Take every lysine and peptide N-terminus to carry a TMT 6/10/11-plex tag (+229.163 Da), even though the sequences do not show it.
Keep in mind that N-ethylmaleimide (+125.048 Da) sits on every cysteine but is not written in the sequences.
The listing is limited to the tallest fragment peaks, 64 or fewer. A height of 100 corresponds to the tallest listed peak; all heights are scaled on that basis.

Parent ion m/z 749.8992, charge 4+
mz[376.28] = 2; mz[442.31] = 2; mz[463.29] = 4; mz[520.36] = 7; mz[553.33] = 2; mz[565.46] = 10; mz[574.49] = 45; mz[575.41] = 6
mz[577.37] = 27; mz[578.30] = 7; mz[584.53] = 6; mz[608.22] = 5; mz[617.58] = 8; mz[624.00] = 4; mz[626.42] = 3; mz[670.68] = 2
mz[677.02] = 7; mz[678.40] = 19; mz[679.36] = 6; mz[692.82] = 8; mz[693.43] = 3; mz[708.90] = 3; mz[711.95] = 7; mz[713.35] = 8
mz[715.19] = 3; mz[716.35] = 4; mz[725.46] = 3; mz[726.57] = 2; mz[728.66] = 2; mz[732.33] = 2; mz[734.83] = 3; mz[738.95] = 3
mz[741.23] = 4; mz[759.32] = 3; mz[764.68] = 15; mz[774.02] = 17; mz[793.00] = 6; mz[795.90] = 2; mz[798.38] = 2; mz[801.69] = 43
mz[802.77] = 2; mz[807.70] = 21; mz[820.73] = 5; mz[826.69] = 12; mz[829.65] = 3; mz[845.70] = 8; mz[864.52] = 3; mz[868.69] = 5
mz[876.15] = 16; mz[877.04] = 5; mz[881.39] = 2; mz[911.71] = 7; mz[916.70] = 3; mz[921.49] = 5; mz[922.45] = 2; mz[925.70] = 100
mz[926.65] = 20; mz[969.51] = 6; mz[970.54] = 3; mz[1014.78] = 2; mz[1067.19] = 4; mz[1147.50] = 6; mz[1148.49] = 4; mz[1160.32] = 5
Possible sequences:
* LSPVVEDGAELHHHVPEGWTGGSK, probability 99%
Chemical formula: C128[13C]8H208N34[15N]2O40; Mass error: +4.0 ppm; Bonds covered: 14 of 23; Taxon: Mus musculus
Interpreted peaks: {"376.28": "y1", "463.29": "y2", "520.36": "y3", "574.49": "y9^2+", "577.37": "y4", "578.30": "y4 M+1", "617.58": "b15^3+", "626.42": "b4", "678.40": "y5", "679.36": "y5 M+1", "692.82": "b17^3+ or y11^2+", "725.46": "b5", "738.95": "b12^2+", "774.02": "b19^3+", "801.69": "b20-18^3+", "807.70": "b13^2+ or b20^3+", "826.69": "b21^3+", "829.65": "y13^2+", "864.52": "y6", "876.15": "b14^2+", "921.49": "y7", "922.45": "y7 M+1", "925.70": "b15^2+", "969.51": "b7", "970.54": "b7 M+1", "1067.19": "b18^2+", "1147.50": "y9", "1148.49": "y9 M+1", "1160.32": "b19^2+"}

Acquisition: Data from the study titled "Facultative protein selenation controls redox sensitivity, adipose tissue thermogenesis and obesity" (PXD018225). The analysed material came from Mus musculus. Protein cleavage by trypsin. The measurements used LTQ Orbitrap Velos as the mass spectrometer and CID for fragmentation. MS2 resolution: low (0.5 m/z tolerance).